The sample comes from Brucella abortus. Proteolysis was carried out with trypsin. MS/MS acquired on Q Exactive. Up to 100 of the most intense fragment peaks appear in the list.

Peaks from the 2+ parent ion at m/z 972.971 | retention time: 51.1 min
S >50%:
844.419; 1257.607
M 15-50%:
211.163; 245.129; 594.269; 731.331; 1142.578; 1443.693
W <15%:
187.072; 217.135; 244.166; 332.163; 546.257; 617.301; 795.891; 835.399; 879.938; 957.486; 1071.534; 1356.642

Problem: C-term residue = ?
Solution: K (lysine).

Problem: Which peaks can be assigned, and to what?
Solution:
* 187.07 = b2
* 217.14 = internal-PF-CO
* 245.13 = internal-PF
* 332.16 = internal-PFS
* 546.26 = internal-PFSVD
* 594.27 = y6
* 731.33 = y7
* 795.89 = y15++
* 835.40 = y16-H2O++
* 844.42 = y8
* 879.94 = y17++
* 957.49 = y9
* 1071.53 = y10
* 1142.58 = y11
* 1257.61 = y12
* 1443.69 = y14

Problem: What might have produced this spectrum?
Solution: GEAPFSVDANLLHSSSEGK (confidence 0.99)

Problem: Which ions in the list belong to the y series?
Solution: y6, y7, y8, y9, y10, y11, y12, y14, y15 and y17.

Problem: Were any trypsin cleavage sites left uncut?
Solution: Count: 0.